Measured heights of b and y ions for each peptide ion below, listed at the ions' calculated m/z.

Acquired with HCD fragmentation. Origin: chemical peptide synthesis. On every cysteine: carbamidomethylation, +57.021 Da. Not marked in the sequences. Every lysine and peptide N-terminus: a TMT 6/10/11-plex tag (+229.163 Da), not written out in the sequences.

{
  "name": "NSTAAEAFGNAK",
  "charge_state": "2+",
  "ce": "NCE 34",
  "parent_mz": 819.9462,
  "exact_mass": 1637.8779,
  "moz": [344.213,376.276,431.245,447.313,532.293,561.356,603.330,618.377,674.367,765.446,803.410,836.483,874.447,965.525,1021.515,1036.562,1078.537,1107.600,1192.580,1208.647,1263.617,1295.679],
  "y": [709,825,463,579,594,232,637,724,536,536,999,695,579,290,232,319,130,203,159,130,116,145],
  "ion": ["b1","y1","b2","y2","b3","y3","b4","y4","b5","y5","b6","y6","b7","y7","b8","y8","b9","y9","b10","y10","b11","y11"]
}

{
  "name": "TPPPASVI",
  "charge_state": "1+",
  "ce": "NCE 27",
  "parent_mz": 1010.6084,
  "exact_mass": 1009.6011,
  "moz": [331.218,486.292,583.345,680.398,693.413,780.445,879.514],
  "y": [80,20,100,999,20,30,50],
  "ion": ["b1","y5","y6","y7","b5","b6","b7"]
}

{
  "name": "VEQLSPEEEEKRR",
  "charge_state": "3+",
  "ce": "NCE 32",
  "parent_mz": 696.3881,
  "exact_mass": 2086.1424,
  "moz": [175.119,329.239,344.743,409.264,458.281,473.785,538.307,586.340,651.354,694.870,699.424,751.412,786.456,815.442,878.972,879.963,957.023,1012.551,1141.594,1270.636,1399.679],
  "y": [829,150,210,160,140,250,260,160,120,80,150,70,200,140,60,340,999,130,90,30,60],
  "ion": ["y1","b1","y3^2+","y4^2+","b2","y5^2+","y6^2+","b3","y8^2+","y9^2+","b4","y10^2+","b5","y11^2+","b11^2+","y12^2+","b12^2+","b7","b8","b9","b10"]
}

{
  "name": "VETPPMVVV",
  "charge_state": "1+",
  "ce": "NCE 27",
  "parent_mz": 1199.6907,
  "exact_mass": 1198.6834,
  "moz": [329.239,458.281,544.316,559.329,641.369,656.382,742.417,871.459,884.475,983.543,1082.612],
  "y": [100,260,20,749,999,50,70,30,200,490,390],
  "ion": ["b1","b2","y5","b3","y6","b4","y7","y8","b6","b7","b8"]
}

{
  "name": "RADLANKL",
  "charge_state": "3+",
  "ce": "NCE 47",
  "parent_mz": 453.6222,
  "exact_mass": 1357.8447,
  "moz": [132.102,193.639,286.671,343.213,378.732,386.271,435.753,457.308,489.360,572.335,603.403,674.440,685.419,756.457,787.524,870.500],
  "y": [50,220,999,70,30,90,30,40,120,240,90,60,50,40,20,60],
  "ion": ["y1","b1^2+","b3^2+","b4^2+","b5^2+","b1","b6^2+","b2","y2","b3","y3","y4","b4","b5","y5","b6"]
}

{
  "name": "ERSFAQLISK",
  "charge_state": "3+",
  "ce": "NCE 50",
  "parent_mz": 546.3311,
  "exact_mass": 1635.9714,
  "moz": [258.161,301.677,359.213,375.211,376.276,410.729,463.308,474.759,515.314,531.301,576.392,602.346,689.476,749.414,820.451,948.510,1061.594,1122.672],
  "y": [310,160,240,120,669,130,999,460,80,50,340,50,90,140,320,300,40,90],
  "ion": ["b2^2+","b3^2+","b1","b4^2+","y1","b5^2+","y2","b6^2+","b2","b7^2+","y3","b3","y4","b4","b5","b6","b7","y8"]
}

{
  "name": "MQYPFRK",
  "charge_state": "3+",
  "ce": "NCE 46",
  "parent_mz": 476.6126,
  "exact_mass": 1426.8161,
  "moz": [266.692,361.211,376.276,388.753,470.284,489.269,534.314,652.333,749.385,776.498,896.454,939.561],
  "y": [20,769,460,50,20,999,30,270,20,40,40,10],
  "ion": ["y2^2+","b1","y1","y4^2+","y5^2+","b2","y6^2+","b3","b4","y4","b5","y5"]
}

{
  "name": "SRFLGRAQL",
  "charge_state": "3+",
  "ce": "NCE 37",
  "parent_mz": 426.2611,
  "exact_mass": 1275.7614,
  "moz": [132.102,237.155,260.160,272.664,310.690,317.202,367.232,395.742,473.303,473.793,480.791,487.299,509.311,544.320,573.341,657.404,790.477,804.473],
  "y": [387,741,32,16,97,193,177,306,32,48,48,854,854,999,16,322,81,242],
  "ion": ["y1","b2^2+","y2","y5^2+","b3^2+","b1","b4^2+","b5^2+","b2","b6^2+","y8^2+","y4","b7^2+","y5","b8^2+","y6","b5","y7"]
}

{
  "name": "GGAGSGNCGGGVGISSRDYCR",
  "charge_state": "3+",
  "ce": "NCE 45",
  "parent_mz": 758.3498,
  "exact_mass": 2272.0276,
  "moz": [175.119,287.192,335.150,344.213,385.174,415.250,472.272,498.213,557.259,559.304,613.240,616.325,730.368,888.418,890.399,901.389,947.420,1004.442,1061.463,1113.511,1160.532,1217.553],
  "y": [769,170,140,300,30,480,569,999,30,519,230,539,599,50,80,50,90,140,280,40,70,70],
  "ion": ["y1","b1","y2","b2","y5^2+","b3","b4","y3","y9^2+","b5","y4","b6","b7","b18^2+","b8","y17^2+","b9","b10","b11","y9","b12","b13"]
}